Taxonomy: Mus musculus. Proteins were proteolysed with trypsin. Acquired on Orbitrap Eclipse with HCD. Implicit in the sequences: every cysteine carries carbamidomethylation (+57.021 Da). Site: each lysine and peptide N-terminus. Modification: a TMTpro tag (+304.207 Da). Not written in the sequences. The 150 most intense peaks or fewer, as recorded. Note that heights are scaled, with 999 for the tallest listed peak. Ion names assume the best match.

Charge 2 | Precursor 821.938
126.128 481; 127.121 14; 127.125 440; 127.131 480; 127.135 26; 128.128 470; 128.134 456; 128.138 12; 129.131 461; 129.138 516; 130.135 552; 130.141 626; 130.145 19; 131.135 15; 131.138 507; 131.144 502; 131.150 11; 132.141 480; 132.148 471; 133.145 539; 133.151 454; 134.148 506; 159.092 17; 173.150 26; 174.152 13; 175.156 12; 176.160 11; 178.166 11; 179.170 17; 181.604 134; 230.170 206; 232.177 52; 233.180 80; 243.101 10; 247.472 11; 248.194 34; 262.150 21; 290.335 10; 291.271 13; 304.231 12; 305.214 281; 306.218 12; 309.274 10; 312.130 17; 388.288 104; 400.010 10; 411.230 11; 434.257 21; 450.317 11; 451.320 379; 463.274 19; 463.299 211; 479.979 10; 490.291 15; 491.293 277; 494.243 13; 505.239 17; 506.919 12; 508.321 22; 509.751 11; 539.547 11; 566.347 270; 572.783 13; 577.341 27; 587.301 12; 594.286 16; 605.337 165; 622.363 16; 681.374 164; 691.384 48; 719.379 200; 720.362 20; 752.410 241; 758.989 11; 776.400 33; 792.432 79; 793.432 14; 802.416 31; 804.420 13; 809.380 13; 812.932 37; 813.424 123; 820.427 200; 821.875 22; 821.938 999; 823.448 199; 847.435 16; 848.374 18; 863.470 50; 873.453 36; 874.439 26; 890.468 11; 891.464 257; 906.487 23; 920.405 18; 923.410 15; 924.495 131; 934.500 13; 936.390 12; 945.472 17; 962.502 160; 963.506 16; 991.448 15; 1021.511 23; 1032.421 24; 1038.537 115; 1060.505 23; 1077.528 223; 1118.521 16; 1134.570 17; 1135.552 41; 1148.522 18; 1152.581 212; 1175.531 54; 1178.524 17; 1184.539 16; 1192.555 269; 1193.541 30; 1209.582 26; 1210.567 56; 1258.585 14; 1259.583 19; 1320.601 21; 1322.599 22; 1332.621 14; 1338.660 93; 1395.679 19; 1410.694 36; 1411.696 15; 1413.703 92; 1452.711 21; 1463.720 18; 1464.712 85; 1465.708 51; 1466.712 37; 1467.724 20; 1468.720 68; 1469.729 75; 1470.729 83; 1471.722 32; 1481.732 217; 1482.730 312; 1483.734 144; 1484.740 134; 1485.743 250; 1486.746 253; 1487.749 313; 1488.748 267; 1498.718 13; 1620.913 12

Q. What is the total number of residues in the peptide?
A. Length: 9 residues.

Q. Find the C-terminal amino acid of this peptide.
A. That is lysine (K).

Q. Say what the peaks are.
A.
- 451.320: y1 +K
- 566.347: y2 +D
- 681.374: y3 +D
- 752.410: y4 +A
- 924.495: y6 +TA
- 1038.537: y7 +N
- 1152.581: y8 +N
- 491.293: b1 +W
- 605.337: b2 +N
- 719.379: b3 +N
- 891.464: b5 +TA
- 962.502: b6 +A
- 1077.528: b7 +D
- 1192.555: b8 +D
- 906.487: y6-H2O
- 1021.511: y7-NH3
- 1134.570: y8-H2O
- 1135.552: y8-NH3
- 802.416: b4-H2O
- 873.453: b5-H2O
- 874.439: b5-NH3
- 945.472: b6-NH3
- 1060.505: b7-NH3
- 1175.531: b8-NH3
- 463.299: a1
- 577.341: a2
- 691.384: a3
- 863.470: a5
- 934.500: a6
- 812.932: precursor-H2O(2+)
- 813.424: precursor-NH3(2+)
- 821.938: precursor(2+)
- 159.092: W immonium
- 305.214: tag ion
- 126.128: reporter
- 127.121: reporter
- 127.125: reporter
- 127.131: reporter
- 127.135: reporter
- 128.128: reporter
- 128.134: reporter
- 128.138: reporter
- 129.131: reporter
- 129.138: reporter
- 130.135: reporter
- 130.141: reporter
- 130.145: reporter
- 131.135: reporter
- 131.138: reporter
- 131.144: reporter
- 131.150: reporter
- 132.141: reporter
- 132.148: reporter
- 133.145: reporter
- 133.151: reporter
- 134.148: reporter
- 306.218: tag ion 13C
- 963.506: b6 13C

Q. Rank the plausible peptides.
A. WNNTAADDK
Probability correct: 99%